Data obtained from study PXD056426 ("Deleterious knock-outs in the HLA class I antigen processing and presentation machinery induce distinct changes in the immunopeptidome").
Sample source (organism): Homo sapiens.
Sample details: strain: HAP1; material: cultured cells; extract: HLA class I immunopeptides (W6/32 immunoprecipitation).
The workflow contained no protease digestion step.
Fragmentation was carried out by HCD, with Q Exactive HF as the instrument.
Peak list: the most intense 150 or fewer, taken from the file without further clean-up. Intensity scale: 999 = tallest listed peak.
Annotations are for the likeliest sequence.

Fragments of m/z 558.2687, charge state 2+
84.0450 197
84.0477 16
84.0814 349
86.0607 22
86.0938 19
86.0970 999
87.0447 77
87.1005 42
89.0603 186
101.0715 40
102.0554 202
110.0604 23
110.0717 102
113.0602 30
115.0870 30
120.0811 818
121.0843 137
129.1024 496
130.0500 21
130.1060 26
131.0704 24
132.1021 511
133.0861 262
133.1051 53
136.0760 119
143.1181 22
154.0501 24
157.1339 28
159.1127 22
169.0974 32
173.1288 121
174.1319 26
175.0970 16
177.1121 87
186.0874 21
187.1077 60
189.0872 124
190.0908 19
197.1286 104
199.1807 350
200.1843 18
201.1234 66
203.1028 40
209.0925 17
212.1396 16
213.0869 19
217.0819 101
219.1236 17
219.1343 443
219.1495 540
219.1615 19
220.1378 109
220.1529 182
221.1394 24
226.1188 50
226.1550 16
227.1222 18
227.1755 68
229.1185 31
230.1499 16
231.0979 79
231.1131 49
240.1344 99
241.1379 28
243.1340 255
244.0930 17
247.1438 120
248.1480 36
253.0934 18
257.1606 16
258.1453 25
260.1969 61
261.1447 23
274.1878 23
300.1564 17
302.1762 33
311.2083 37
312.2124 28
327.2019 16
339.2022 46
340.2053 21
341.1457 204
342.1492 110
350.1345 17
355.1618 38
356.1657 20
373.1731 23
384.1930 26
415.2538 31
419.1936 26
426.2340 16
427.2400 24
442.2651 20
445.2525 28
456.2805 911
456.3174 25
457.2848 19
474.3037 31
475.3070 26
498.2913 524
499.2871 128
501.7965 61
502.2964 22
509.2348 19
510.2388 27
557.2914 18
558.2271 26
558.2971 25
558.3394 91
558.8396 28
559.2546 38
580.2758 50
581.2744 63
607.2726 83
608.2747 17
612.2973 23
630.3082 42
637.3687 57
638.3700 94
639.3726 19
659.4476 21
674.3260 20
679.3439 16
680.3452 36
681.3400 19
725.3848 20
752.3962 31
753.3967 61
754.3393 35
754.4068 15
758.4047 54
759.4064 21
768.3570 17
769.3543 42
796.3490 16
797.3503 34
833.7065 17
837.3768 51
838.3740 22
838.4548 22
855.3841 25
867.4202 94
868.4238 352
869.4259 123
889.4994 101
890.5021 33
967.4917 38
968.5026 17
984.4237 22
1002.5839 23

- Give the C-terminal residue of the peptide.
  Leucine or isoleucine, L/I.

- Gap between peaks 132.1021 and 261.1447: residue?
  The distance between the peaks is 129.0426, which fits the residue mass of glutamate (E), 129.0426.

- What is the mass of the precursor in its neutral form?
  Subtract 1.00728 from the m/z and multiply the result by 2: 1114.523 Da.

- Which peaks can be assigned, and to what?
  y1 +I at 132.1021; y2 +E at 261.1447; b2 +KE at 258.1453; b3 +D at 373.1731; b5 +AY at 607.2726; b6 +F at 754.3393; b7 +T at 855.3841; b8 +E at 984.4237; y2-H2O at 243.1340; b2-H2O at 240.1344; b3-H2O at 355.1618; b7-H2O at 837.3768; b7-H2O++ at 419.1936; a2 at 230.1499; int(DAY) at 350.1345; imm. E-H2O at 84.0450; imm. K-NH3 at 84.0814; imm. L/I at 86.0970; imm. E at 102.0554; imm. F at 120.0811; imm. Y at 136.0760; imm. L/I M+1 at 87.1005; imm. F M+1 at 121.0843; y1 M+1 at 133.1051; b2-H2O M+1 at 241.1379; b3-H2O M+1 at 356.1657; b5 M+1 at 608.2747; b7-H2O M+1 at 838.3740

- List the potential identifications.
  {"KEDAYFTEI": "99%"}

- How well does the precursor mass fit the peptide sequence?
  The error is +4.1 ppm relative to the theoretical m/z of 558.2664.